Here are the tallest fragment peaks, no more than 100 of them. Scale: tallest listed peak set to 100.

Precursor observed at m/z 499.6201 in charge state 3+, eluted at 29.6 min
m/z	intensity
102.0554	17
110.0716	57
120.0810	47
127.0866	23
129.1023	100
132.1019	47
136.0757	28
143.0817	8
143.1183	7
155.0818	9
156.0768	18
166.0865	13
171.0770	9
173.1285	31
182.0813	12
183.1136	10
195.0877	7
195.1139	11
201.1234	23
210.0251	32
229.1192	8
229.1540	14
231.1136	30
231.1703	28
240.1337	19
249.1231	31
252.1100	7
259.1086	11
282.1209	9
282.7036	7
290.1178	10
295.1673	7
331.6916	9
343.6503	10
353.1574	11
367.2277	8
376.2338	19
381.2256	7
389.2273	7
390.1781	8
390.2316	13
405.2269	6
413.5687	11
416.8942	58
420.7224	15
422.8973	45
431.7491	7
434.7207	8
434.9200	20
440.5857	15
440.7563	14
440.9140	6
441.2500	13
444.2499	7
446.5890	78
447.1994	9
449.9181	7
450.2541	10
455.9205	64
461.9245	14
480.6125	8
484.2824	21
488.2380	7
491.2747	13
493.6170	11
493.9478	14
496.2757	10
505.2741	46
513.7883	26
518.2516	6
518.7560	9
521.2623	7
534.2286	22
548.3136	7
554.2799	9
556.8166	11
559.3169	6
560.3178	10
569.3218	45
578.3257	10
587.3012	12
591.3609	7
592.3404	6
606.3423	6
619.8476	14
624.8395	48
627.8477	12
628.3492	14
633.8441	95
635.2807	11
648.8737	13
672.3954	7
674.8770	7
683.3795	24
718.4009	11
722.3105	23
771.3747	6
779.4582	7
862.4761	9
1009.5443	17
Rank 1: GPKRGPSVTEKEVL 99%
Modified residues: none
Elemental formula: C65H113N19O21
Theoretical neutral mass: 1495.8358 Da
Matched intensity: 29%
Backbone bonds with an ion: 8 of 13
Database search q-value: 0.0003
Peaks accounted for:
- 633.8441: b12 2+
- 624.8395: b12-H2O 2+
- 132.1019: y1
- 505.2741: b10 2+
- 569.3218: b11 2+
- 231.1703: y2
- 683.3795: b13 2+
- 127.0866: a2
- 1009.5443: b10
- 102.0554: imm. E
- 493.9478: prec-NH3 3+
- 440.7563: b9 2+
- 390.2316: b8 2+
- 493.6170: prec-H2O 3+
- 718.4009: y6
- 560.3178: b11-H2O 2+
- 496.2757: b10-H2O 2+
- 155.0818: b2
- 331.6916: b7-H2O 2+
- 480.6125: y13 3+
- 779.4582: b8
- 381.2256: b8-H2O 2+
- 488.2380: TEKE internal
- 431.7491: b9-H2O 2+

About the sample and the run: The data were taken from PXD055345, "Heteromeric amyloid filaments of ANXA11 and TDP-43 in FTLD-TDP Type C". The sample derives from Homo sapiens. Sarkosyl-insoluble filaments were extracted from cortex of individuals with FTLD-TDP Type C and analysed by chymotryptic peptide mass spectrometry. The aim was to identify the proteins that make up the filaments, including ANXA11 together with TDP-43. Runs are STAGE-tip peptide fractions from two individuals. Digestion was done with chymotrypsin. Mass spectrometer Q Exactive Plus, fragmentation HCD.